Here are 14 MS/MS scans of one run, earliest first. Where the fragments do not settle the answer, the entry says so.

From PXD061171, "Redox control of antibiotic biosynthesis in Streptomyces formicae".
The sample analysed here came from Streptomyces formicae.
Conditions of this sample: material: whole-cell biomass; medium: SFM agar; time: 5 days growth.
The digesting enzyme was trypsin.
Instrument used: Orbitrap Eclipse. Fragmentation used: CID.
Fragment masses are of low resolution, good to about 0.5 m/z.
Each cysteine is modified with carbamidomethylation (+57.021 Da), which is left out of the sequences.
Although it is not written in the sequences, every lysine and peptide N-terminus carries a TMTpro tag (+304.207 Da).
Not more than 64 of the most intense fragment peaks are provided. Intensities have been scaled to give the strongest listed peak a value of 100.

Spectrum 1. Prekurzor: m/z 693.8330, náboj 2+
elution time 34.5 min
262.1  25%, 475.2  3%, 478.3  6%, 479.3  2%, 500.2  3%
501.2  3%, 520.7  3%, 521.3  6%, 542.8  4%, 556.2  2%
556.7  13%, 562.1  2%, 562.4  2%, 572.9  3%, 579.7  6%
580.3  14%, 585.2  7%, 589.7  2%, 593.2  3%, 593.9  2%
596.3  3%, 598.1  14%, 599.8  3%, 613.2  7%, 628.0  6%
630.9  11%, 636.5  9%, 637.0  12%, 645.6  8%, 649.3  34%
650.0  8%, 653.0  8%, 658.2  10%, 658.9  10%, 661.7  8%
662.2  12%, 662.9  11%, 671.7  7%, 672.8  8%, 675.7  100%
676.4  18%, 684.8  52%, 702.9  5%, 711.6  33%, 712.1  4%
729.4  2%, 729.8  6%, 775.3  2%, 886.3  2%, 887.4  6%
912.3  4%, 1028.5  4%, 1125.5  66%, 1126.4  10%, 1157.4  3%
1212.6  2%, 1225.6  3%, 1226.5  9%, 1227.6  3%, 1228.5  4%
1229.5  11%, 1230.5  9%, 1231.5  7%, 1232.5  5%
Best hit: GLSSCSGGN(+0.98)SR, high
Modifications: deamidation on N9
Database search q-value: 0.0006
Protein match: Chitin binding protein (KY5_0914, A0A291Q2U6)
Matched peaks:
  262.1 y2
  912.3 y9
  475.2 b2
  562.4 b3
  649.3 b4
  1125.5 b9
  1212.6 b10
  684.8 precursor-H2O^2
  1126.4 b9 13C

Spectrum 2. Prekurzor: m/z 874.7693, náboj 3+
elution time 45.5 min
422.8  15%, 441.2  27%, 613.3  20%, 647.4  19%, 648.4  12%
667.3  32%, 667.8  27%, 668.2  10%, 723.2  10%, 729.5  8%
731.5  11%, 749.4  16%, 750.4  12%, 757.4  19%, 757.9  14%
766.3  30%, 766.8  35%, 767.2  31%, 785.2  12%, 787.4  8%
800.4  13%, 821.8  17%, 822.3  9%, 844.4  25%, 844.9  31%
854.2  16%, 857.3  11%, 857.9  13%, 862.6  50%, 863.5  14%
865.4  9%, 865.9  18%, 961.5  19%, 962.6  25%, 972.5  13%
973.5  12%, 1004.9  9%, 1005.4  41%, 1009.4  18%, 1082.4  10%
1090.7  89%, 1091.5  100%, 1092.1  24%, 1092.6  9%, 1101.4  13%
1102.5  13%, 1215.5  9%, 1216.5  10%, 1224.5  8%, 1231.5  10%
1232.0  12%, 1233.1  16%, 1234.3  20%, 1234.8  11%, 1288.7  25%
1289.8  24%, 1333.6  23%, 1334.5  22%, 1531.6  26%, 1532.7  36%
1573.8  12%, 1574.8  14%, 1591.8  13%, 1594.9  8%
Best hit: GAGTGTLVEPTPQVSHGDGDHER at M+1, very high
Modifications: only the fixed ones
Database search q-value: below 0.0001
Protein match: DUF3039 domain-containing protein (J4032_31720, A0ABY3WS03)
Matched peaks:
  441.2 y3
  613.3 y5
  785.2 y7
  1009.4 y9
  1333.6 y12
  667.3 y12^2
  1531.6 y14
  766.8 y14^2
  749.4 b6
  862.6 b7
  961.5 b8
  1090.7 b9
  1288.7 b11
  1005.4 b18^2
  1091.5 b20^2
  767.2 y7-H2O
  821.8 y15-H2O^2
  731.5 b6-H2O
  844.4 b7-H2O
  1594.9 b14-H2O
  757.4 b13^2 or y14-H2O^2
  863.5 b7 13C
  1289.8 b11 13C
  1334.5 y12 13C

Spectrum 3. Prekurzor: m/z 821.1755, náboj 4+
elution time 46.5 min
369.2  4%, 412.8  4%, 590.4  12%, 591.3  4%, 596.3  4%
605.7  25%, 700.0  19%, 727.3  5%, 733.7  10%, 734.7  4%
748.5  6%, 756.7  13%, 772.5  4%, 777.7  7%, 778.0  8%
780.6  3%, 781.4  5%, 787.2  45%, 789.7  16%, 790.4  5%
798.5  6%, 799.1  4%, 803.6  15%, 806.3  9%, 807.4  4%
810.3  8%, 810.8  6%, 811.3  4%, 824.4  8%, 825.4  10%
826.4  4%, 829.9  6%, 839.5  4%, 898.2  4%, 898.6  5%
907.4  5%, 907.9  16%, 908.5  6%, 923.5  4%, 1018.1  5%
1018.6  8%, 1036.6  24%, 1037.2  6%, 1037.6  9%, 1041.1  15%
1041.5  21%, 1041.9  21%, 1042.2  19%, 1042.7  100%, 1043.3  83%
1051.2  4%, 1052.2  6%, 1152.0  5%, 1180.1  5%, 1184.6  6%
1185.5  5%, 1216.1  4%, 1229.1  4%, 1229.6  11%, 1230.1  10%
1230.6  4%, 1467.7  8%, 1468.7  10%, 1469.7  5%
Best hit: NRPEYTGCVKPGETCVPHGSTAVR at M+1, high
Modifications: only the fixed ones
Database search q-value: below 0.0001
Protein match: N-acetylmuramoyl-L-alanine amidase (KY5_7686c, A0A291QMJ0)
Matched peaks:
  590.4 y6
  727.3 y7
  824.4 y8
  412.8 y8^2
  923.5 y9
  1184.6 y11
  1467.7 y14
  907.9 b10^2
  700.0 b13^3
  787.2 b15^3
  1229.1 b16^2
  1468.7 b21^2
  1036.6 b23^3
  806.3 y8-H2O
  733.7 b14^3 or y18-H2O^3
  591.3 y6 13C
  1185.5 y11 13C

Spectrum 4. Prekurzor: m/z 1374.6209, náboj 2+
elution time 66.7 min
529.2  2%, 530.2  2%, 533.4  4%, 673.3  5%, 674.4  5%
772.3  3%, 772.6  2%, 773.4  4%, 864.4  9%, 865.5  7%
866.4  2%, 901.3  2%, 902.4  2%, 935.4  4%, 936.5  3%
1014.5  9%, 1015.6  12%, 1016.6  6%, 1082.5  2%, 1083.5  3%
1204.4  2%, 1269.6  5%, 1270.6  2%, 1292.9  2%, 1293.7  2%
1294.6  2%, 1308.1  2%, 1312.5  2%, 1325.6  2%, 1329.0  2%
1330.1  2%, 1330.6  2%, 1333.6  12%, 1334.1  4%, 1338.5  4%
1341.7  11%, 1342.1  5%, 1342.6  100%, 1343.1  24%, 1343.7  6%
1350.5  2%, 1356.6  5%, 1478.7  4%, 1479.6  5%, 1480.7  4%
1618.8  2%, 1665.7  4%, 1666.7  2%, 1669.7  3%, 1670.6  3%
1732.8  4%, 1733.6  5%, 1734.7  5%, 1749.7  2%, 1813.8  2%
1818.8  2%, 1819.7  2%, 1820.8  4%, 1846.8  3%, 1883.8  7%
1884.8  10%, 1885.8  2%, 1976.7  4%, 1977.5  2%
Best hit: LDESDAM(+15.99)GEGEYDLEVGSPGAER at M+2, high
Modifications: oxidation on M7
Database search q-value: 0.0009
Protein match: Ribosome maturation factor RimP (rimP, A0A291QH75)
Matched peaks:
  529.2 y5
  673.3 y7
  772.3 y8
  1014.5 y10
  1478.7 y14
  533.4 b2
  864.4 b5
  935.4 b6
  1082.5 b7
  1325.6 b10
  1732.8 b13
  936.5 b6 13C
  1733.6 b13 13C

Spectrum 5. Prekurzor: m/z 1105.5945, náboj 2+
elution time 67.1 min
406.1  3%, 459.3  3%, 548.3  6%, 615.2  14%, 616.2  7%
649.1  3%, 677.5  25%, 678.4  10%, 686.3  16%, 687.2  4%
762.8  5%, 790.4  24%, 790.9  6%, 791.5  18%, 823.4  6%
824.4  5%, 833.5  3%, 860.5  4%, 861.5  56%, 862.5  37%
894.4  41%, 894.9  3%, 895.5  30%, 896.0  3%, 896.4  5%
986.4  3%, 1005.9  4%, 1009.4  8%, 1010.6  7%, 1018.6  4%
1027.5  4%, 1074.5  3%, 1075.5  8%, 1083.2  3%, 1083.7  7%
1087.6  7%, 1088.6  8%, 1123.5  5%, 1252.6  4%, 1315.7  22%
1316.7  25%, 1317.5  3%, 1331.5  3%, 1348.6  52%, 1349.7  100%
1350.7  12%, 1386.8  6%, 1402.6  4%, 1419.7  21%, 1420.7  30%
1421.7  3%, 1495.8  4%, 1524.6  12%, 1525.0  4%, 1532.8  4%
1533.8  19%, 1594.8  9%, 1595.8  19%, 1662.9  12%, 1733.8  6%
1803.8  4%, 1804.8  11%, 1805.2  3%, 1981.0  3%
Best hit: TAAELAPEIDAHAPTLER at M+1, very high
Modifications: only the fixed ones
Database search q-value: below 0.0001
Protein match: O-methyltransferase (KY5_6672c, A0A291QIR9)
Matched peaks:
  615.2 y5
  686.3 y6
  823.4 y7
  894.4 y8
  1009.4 y9
  1348.6 y12
  1419.7 y13
  1532.8 y14
  1803.8 y17
  406.1 b1
  548.3 b3
  677.5 b4
  790.4 b5
  861.5 b6
  1087.6 b8
  1315.7 b10
  1386.8 b11
  1594.8 b13
  1402.6 y13-NH3
  459.3 b2-H2O
  833.5 a6
  1495.8 a12
  616.2 y5 13C
  678.4 b4 13C
  687.2 y6 13C
  862.5 b6 13C

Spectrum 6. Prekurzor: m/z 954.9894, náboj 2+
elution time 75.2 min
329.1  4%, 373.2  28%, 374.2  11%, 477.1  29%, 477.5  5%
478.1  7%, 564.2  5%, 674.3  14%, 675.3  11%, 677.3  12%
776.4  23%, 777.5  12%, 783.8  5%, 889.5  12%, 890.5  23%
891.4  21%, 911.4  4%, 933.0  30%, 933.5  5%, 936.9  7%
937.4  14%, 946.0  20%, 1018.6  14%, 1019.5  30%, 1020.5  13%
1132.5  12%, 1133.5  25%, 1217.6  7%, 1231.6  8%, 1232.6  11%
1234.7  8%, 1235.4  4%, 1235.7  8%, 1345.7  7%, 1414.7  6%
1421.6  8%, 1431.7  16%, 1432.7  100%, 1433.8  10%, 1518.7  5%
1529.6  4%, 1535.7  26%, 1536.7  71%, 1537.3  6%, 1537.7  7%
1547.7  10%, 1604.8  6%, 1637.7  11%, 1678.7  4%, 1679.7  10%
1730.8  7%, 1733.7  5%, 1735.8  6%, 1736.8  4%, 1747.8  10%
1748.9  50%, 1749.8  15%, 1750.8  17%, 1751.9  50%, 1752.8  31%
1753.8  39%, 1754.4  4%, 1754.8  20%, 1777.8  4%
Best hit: GDSLVLESEWDTPR at M+1, very high
Modifications: only the fixed ones
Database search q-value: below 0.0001
Protein match: Trehalase (KY5_1677, A0A291Q5C8)
Matched peaks:
  373.2 y3
  674.3 y5
  890.5 y7
  1019.5 y8
  1132.5 y9
  1231.6 y10
  1431.7 y12
  477.1 b2
  564.2 b3
  677.3 b4
  776.4 b5
  889.5 b6
  1018.6 b7
  1234.7 b9
  1535.7 b11
  1733.7 b13
  1414.7 y12-NH3
  1217.6 b9-NH3
  1518.7 b11-NH3
  777.5 b5 13C
  1020.5 y8 13C

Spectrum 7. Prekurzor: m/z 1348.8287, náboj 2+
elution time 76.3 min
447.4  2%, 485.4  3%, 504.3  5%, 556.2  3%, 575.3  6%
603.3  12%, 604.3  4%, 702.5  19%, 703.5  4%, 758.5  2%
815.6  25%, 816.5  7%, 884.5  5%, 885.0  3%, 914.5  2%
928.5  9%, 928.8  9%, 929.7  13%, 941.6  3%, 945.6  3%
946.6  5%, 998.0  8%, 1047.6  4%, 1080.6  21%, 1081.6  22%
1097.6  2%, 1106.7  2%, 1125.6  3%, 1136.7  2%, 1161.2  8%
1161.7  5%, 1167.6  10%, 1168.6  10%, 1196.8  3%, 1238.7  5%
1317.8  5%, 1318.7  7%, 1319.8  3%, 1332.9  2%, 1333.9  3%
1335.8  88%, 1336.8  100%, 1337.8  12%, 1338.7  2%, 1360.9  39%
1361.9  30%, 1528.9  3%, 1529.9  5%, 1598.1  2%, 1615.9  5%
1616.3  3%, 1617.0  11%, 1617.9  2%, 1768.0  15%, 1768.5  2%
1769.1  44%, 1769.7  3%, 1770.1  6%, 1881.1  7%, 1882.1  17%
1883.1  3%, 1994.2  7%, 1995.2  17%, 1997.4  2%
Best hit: AAGVVLLKPASPGTGVIAGGPVR at M+1, very high
Modifications: only the fixed ones
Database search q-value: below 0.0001
Protein match: Small ribosomal subunit protein uS5 (rpsE, A0ABY3WLP6)
Matched peaks:
  485.4 y5
  556.2 y6
  1080.6 y12
  1167.6 y13
  1238.7 y14
  1335.8 y15
  1768.0 y16
  884.5 y16^2
  1881.1 y17
  1994.2 y18
  447.4 b2
  504.3 b3
  603.3 b4
  702.5 b5
  815.6 b6
  928.5 b7
  1360.9 b8
  1528.9 b10
  1615.9 b11
  1770.1 b13
  1317.8 y15-H2O
  1318.7 y15-NH3
  1598.1 b11-H2O
  575.3 a4
  1332.9 a8
  604.3 b4 13C
  703.5 b5 13C
  816.5 b6 13C
  1319.8 y15-NH3 13C
  1361.9 b8 13C

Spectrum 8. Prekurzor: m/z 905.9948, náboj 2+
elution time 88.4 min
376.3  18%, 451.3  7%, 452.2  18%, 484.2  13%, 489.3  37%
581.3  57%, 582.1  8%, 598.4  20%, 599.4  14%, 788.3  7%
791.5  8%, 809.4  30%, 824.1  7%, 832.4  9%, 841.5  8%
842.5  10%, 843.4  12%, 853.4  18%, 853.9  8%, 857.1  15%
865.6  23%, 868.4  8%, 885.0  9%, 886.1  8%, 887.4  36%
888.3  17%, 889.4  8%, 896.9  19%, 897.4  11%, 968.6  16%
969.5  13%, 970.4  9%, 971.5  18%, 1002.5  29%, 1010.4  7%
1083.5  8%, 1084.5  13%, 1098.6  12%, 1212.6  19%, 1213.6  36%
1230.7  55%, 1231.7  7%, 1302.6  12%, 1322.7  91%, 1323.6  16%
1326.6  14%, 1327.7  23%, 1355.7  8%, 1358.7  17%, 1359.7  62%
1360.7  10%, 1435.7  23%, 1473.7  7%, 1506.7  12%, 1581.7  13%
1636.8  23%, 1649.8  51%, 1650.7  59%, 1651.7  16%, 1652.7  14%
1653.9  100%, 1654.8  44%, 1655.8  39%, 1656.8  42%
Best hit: FGGFEQLEN(+0.98)PVLR, low / FGGFEQ(+0.98)LENPVLR, very low
Matched peaks (first sequence):
  484.2 y4
  841.5 y7
  1098.6 y9
  1302.6 y11
  1359.7 y12
  452.2 b1
  842.5 b5
  1083.5 b7
  1212.6 b8
  1327.7 b9
  1636.8 b12
  581.3 y5-H2O
  1506.7 b11-NH3
  896.9 precursor-H2O^2
  582.1 y5-H2O 13C
  1360.7 y12 13C

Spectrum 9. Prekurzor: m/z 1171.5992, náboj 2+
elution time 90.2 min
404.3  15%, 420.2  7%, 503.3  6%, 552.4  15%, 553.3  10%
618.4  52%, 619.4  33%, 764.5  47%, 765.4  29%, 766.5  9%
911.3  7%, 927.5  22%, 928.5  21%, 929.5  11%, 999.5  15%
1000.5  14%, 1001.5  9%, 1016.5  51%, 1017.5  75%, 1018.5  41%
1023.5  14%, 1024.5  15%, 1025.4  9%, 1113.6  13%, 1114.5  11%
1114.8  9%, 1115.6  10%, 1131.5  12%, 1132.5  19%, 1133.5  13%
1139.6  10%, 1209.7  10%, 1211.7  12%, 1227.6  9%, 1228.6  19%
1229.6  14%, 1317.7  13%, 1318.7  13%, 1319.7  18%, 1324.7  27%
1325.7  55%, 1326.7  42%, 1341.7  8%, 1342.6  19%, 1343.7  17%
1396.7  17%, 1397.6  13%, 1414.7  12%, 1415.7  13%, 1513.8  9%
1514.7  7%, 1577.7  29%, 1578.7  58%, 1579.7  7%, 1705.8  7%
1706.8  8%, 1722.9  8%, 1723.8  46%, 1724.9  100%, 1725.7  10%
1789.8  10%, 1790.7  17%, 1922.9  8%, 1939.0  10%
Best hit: DSGCWLGFSVYPDTK at M+2, moderate
Matched peaks:
  552.4 y2
  764.5 y4
  927.5 y5
  1113.6 y7
  1317.7 y9
  420.2 b1
  1023.5 b6
  1227.6 b8
  1209.7 b8-H2O
  765.4 y4 13C
  1114.5 y7 13C

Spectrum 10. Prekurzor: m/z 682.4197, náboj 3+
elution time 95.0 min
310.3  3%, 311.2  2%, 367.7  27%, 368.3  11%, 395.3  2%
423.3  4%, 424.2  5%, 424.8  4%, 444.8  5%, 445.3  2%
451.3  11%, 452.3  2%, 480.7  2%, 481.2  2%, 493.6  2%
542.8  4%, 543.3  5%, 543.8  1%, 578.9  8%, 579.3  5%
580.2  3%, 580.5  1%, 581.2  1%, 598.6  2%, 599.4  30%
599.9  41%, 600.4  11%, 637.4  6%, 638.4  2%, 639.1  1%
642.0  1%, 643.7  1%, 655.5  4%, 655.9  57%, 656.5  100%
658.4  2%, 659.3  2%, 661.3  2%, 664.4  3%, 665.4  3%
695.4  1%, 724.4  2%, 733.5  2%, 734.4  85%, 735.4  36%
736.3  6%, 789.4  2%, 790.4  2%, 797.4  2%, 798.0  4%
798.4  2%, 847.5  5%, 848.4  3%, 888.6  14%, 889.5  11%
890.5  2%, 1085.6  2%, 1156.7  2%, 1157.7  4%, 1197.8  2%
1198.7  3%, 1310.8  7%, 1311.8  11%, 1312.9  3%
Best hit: AWVQVPVLLPGEK at M+1, very high
Modifications: only the fixed ones
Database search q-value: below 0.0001
Protein match: MlrC (KY5_0959c, A0A291Q3A4)
Matched peaks:
  451.3 y1
  637.4 y3
  734.4 y4
  367.7 y4^2
  847.5 y5
  424.2 y5^2
  578.9 y8^2
  661.3 b3
  888.6 b5
  542.8 b7^2
  1197.8 b8
  599.4 b8^2
  1310.8 b9
  655.9 b9^2
  452.3 y1 13C
  638.4 y3 13C
  735.4 y4 13C
  848.4 y5 13C

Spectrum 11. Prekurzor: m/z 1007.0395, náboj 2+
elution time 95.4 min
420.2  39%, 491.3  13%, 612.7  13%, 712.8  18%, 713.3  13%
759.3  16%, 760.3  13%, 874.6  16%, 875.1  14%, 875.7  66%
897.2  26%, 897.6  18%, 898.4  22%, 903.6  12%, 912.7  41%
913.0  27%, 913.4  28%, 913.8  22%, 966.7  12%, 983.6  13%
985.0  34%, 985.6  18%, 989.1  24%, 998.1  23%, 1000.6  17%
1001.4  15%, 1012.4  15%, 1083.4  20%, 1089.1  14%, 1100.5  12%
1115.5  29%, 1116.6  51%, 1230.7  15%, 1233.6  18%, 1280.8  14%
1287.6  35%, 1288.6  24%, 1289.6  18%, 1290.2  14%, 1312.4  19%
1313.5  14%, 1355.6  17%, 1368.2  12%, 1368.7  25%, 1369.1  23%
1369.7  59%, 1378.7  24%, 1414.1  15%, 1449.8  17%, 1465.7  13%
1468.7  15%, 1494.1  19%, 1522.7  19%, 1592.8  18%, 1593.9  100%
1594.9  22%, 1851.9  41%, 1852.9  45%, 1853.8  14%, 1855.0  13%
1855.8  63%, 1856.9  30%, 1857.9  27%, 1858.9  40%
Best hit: DAGSFDDATGLLTVLGR at M+1, low
Matched peaks:
  1000.6 y10
  1115.5 y11
  1230.7 y12
  1592.8 y16
  420.2 b1
  491.3 b2
  897.2 b6
  1012.4 b7
  1083.4 b8
  1449.8 b12-H2O

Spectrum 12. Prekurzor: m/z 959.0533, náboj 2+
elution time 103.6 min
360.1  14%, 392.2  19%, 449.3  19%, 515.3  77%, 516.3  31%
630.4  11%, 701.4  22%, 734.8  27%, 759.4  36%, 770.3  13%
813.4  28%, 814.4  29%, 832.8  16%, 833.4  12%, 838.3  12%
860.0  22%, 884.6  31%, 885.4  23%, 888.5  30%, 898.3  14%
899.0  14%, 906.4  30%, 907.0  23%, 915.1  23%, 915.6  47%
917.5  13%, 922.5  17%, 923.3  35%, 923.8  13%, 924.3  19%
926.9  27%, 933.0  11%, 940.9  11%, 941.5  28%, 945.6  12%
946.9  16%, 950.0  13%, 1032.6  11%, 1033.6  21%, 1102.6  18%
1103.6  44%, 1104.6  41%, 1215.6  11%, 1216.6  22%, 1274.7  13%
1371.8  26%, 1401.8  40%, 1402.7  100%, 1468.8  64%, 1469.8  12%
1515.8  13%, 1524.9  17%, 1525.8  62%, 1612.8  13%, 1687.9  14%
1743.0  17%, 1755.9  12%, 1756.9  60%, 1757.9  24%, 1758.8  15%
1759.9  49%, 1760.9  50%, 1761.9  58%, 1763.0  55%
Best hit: SGPPGLAAFLADIQVR at M+1, very high
Modifications: only the fixed ones
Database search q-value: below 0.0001
Protein match: PPM-type phosphatase domain-containing protein (KY5_6386, A0A291QIT8)
Matched peaks:
  515.3 y4
  630.4 y5
  701.4 y6
  814.4 y7
  1032.6 y9
  1103.6 y10
  1216.6 y11
  1524.9 y15
  392.2 b1
  449.3 b2
  813.4 b6
  884.6 b7
  1102.6 b9
  1215.6 b10
  1401.8 b12
  516.3 y4 13C
  885.4 b7 13C

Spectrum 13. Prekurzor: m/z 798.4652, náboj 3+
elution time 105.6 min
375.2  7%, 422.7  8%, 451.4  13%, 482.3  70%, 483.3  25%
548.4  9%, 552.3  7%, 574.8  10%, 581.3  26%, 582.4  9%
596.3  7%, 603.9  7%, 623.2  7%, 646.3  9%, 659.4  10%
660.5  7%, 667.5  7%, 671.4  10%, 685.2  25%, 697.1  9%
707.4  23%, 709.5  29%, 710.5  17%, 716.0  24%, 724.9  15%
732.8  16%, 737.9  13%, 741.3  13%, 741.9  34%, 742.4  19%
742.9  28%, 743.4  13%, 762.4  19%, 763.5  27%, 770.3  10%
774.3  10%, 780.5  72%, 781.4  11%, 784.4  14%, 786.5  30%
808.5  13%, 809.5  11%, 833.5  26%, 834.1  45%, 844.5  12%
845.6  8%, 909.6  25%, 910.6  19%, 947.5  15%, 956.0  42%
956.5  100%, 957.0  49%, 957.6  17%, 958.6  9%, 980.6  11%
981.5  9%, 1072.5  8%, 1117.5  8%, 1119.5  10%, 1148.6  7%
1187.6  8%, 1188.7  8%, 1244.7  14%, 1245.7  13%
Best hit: ELLALLDDGPAATVQVPLPR at M+1, very high
Modifications: only the fixed ones
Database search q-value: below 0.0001
Protein match: Regulatory protein, LacI (KY5_7382c, A0A291QKP9)
Matched peaks:
  482.3 y4
  581.3 y5
  709.5 y6
  808.5 y7
  909.6 y8
  980.6 y9
  1148.6 y11
  574.8 y11^2
  844.5 b5
  422.7 b5^2
  1072.5 b7
  1187.6 b8
  1244.7 b9
  671.4 b10^2
  742.4 b12^2
  956.5 b16^2
  833.5 b14-H2O^2
  483.3 y4 13C
  582.4 y5 13C
  710.5 y6 13C
  845.6 b5 13C
  981.5 y9 13C
  1245.7 b9 13C

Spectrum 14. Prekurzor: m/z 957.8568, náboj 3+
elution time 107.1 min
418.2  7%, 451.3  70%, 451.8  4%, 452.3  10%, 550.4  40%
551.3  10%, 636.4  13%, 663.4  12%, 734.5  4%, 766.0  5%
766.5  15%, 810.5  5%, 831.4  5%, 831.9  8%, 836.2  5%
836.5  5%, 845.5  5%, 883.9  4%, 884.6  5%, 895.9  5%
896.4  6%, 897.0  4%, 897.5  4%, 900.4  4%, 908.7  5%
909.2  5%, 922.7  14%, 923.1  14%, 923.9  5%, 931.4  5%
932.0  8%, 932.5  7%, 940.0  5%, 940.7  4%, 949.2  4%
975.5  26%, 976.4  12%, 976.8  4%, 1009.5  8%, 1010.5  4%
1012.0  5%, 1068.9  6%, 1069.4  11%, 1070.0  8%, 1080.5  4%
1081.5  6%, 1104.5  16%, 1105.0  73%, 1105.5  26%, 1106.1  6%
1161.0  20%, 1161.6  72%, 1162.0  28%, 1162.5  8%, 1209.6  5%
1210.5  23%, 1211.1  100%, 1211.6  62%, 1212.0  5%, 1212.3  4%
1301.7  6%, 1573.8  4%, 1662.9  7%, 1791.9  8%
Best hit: LAM(+15.99)PELPVETFIEACDALVK at M+1, very high
Modifications: oxidation on M3
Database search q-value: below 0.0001
Protein match: Branched-chain-amino-acid aminotransferase (KY5_5691, A0A291QG77)
Matched peaks:
  451.3 y1
  550.4 y2
  663.4 y3
  734.5 y4
  1009.5 y6
  1080.5 y7
  1209.6 y8
  1070.0 y16^2
  418.2 b1
  636.4 b3
  975.5 b6
  831.9 b12^2
  895.9 b13^2
  931.4 b14^2
  1105.0 b17^2
  1161.6 b18^2
  1211.1 b19^2
  766.0 b11-H2O^2
  922.7 b14-H2O^2
  551.3 y2 13C
  976.4 b6 13C
  1010.5 y6 13C